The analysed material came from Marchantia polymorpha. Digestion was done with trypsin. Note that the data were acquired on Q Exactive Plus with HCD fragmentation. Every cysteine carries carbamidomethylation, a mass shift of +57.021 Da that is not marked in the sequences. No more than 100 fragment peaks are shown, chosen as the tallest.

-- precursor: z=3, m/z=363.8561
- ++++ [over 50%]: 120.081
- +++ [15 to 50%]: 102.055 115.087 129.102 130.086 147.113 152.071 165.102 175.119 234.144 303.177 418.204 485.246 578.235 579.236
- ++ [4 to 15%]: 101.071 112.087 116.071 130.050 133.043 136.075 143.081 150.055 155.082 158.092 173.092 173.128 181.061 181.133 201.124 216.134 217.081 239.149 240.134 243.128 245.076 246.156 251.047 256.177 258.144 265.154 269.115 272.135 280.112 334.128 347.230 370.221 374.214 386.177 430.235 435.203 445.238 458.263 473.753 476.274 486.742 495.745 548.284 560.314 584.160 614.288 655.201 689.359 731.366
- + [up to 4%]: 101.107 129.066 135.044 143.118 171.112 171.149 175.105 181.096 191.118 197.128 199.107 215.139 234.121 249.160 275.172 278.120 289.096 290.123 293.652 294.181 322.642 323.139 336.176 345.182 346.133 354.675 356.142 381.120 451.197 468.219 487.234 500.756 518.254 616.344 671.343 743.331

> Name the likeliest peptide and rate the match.
VRNDEELSK, 99%

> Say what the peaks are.
101.107 [immonium K] | 102.055 [immonium E] | 112.087 [immonium R-17] | 120.081 [b2-17(2+)] | 129.102 [y1-18] | 130.086 [y1-17] | 147.113 [y1] | 216.134 [y2-18] | 234.121 [b4-18(2+)] | 234.144 [y2] | 239.149 [b2-17] | 243.128 [b4(2+)] | 256.177 [b2] | 347.230 [y3] | 370.221 [b3] | 386.177 [int(RND)] | 458.263 [y4-18] | 468.219 [b4-17] | 476.274 [y4] | 485.246 [b4] | 486.742 [y8-18(2+)] | 487.234 [y8-17(2+)] | 495.745 [y8(2+)] | 614.288 [b5] | 743.331 [b6]

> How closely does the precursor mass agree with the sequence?
The mass error is +0.2 ppm, as the calculated m/z is 363.8560.

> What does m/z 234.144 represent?
The ion observed at m/z 234.144 is y2. It represents the last 2 residues (SK), charge 1+.